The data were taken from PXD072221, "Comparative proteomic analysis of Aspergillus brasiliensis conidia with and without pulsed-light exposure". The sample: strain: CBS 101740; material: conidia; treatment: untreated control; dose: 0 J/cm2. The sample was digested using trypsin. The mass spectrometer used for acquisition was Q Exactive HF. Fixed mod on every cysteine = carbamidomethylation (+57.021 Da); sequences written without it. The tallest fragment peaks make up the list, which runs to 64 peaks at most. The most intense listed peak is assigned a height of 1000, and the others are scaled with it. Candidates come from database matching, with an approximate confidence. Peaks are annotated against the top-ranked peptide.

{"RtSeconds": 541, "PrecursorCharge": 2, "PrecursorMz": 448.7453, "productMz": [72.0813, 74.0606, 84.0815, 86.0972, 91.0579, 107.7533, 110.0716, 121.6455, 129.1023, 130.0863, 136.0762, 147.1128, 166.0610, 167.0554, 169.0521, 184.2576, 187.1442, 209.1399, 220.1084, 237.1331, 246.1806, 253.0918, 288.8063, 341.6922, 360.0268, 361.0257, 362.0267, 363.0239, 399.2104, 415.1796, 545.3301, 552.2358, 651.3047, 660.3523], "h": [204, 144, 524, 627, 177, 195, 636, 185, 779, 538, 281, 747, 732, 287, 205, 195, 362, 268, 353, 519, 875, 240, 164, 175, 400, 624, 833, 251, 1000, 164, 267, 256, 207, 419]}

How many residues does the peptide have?
8 residues in total.

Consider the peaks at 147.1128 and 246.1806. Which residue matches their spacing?
The difference is 99.0678, which corresponds to valine (V), residue mass 99.0684.

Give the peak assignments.
| m/z | ion |
|---|---|
| 147.1128 | y1 +K |
| 246.1806 | y2 +V |
| 545.3301 | y5 +GLE |
| 660.3523 | y6 +D |
| 399.2104 | y7 2+ +H |
| 237.1331 | b2 +VH |
| 651.3047 | b6 |
| 129.1023 | y1-H2O |
| 130.0863 | y1-NH3 |
| 209.1399 | a2 |
| 253.0918 | int(HD) |
| 415.1796 | int(DGLE) |
| 72.0813 | imm V |
| 84.0815 | imm K-NH3 |
| 86.0972 | imm L/I |
| 110.0716 | imm H |

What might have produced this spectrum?
1. VHDGLEVK (prob. 0.99)

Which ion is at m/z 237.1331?
m/z: 237.1331 | Ion: b2 | Description: the first 2 residues (VH), charge 1+

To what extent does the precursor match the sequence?
Error in ppm: -0.3 (calculated m/z 448.7454).

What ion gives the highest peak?
It is y7 2+ at m/z 399.2104: the last 7 residues (HDGLEVK), charge 2+.